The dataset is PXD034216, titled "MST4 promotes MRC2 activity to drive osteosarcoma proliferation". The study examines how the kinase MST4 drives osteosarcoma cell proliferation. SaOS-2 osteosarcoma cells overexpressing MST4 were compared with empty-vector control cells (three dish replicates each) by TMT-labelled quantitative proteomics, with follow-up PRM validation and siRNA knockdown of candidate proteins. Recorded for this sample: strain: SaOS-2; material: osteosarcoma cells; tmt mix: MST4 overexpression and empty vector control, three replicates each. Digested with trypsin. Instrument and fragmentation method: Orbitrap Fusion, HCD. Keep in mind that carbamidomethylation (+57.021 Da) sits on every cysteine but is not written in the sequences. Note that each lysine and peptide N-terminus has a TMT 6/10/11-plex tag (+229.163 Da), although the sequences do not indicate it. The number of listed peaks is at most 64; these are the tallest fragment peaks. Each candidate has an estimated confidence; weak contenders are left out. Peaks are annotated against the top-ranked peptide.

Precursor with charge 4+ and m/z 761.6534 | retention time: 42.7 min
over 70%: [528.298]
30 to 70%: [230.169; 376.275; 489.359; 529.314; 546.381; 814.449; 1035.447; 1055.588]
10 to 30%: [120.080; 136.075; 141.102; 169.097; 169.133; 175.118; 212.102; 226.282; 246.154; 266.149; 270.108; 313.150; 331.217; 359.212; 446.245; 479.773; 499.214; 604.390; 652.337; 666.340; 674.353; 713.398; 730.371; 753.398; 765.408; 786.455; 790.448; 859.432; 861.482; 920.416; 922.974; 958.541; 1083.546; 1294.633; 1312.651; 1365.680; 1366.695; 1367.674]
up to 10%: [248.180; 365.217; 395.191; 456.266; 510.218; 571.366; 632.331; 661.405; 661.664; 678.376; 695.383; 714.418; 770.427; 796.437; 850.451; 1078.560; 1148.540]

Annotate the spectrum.
y1 at 376.275; y2 at 489.359; y3 at 546.381; y4 at 661.405; y5 at 790.448; y6 at 861.482; y7 at 958.541; y7^2 at 479.773; y8 at 1055.588; y8^2 at 528.298; b1 at 331.217; b3 at 529.314; b5 at 713.398; b6 at 814.449; b9 at 1083.546; b11 at 1312.651; b5-H2O at 695.383; b6-H2O at 796.437; b11-H2O at 1294.633; a6 at 786.455; int(PA-CO) at 141.102; int(PA) at 169.097; int(PN) at 212.102; int(PAP) at 266.149; int(PGD) at 270.108; int(PNT) at 313.150; int(PAPV) at 365.217; int(PPAE) at 395.191; int(PGDTQ) at 499.214; int(PPAED) at 510.218; whole tag at 230.169

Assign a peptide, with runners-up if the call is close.
TPTPSTPGDTQPNTPAPVPPAEDGIK (confidence 99%)

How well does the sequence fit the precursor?
We calculate m/z 761.6552, so the error is -2.3 ppm.